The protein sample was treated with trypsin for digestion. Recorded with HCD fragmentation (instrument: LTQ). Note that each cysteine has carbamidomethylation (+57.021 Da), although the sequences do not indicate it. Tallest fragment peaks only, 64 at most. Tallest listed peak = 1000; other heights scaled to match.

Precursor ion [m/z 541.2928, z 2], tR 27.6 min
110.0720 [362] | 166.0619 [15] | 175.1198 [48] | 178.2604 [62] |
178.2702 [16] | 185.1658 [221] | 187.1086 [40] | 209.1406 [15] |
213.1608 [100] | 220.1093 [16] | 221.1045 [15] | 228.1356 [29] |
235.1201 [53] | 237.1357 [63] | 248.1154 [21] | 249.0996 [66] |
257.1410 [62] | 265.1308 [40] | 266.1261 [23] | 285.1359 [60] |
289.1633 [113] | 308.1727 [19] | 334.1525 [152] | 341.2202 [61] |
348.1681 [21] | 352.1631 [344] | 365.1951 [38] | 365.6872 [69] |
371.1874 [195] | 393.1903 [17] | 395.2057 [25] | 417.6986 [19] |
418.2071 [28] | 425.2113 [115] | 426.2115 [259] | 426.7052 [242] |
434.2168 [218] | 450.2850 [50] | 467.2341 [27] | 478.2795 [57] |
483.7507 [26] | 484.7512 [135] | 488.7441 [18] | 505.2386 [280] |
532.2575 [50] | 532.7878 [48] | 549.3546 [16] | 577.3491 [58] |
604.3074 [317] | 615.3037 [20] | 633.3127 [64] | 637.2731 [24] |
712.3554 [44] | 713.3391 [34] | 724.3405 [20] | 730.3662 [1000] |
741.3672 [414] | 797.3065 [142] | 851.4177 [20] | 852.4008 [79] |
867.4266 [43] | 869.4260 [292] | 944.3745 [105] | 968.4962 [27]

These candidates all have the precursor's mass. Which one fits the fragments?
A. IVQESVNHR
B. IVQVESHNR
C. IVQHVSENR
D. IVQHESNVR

(C)
Matched fragment ions of the b and y series: 8 for A, 9 for B, 14 for C and 10 for D.

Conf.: confident
Peak assignments:
imm(H) 110.0720
y1 175.1198
a2 185.1658
internal VS 187.1086
internal HV-CO 209.1406
b2 213.1608
internal VQ 228.1356
internal HV 237.1357
internal QH 266.1261
y2 289.1633
b3 341.2202
internal VQH 365.1951
y6++ 371.1874
y3 418.2071
y7-H2O++ 426.2115
y7-NH3++ 426.7052
a4 450.2850
b4 478.2795
y8++ 484.7512
y4 505.2386
a5 549.3546
b5 577.3491
y5 604.3074
y6-NH3 724.3405
y6 741.3672
y7-H2O 851.4177
y7-NH3 852.4008
y7 869.4260
y8 968.4962
Looks chimeric with: DVHPTHYGR/2 at m/z 541.26, with b3 352.1631, y3 395.2057, y5 633.3127, y6 730.3662, y7 867.4266